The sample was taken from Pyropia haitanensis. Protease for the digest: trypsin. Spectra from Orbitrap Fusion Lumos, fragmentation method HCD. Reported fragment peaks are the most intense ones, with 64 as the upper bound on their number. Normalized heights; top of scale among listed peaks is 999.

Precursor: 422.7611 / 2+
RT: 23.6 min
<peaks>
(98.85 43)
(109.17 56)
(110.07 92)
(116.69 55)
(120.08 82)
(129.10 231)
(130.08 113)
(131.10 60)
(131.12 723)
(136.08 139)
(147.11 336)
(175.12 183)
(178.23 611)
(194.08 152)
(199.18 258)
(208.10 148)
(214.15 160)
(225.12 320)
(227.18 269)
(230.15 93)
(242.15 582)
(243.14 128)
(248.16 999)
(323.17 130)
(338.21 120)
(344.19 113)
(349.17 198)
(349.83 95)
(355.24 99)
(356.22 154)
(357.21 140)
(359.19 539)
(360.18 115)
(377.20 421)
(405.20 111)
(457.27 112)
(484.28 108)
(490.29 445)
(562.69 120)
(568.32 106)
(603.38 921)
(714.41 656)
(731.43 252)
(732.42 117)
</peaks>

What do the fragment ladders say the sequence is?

The precursor m/z of 422.7611 at charge 2+ translates to a neutral mass of 843.508 Da.

Stepping through the y ions from the C-terminus, beginning from water plus a proton (19.018):
y1 147.11: +128.09 = K
y2 248.16: +101.05 = T
y3 377.20: +129.04 = E
y4 490.29: +113.09 = L/I
y5 603.38: +113.09 = L/I
y6 731.43: +128.05 = Q
Between the last y ion and the whole peptide (MH+): 113.08 = L/I

b series | from N-terminus | start H+ (1.007):
b2 242.15: +241.14 = a gap, perhaps L/I + Q
b3 355.24: +113.09 = L/I

Spectrum assigned to LQLIETK (calc. 843.507 Da). Telling L from I takes more than these masses.

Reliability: high
Peak annotations:
y1-18	129.10
y1-17	130.08
y1	147.11
int LI-28	199.18
a2	214.15
b2-17	225.12
int LI	227.18
y2-18	230.15
b2	242.15
y2	248.16
b3-17	338.21
b3	355.24
int LIE	356.22
y6-18(2+)	357.21
y3-18	359.19
y3	377.20
int LIET	457.27
int QLIE	484.28
y4	490.29
y5	603.38
y6-17	714.41
y6	731.43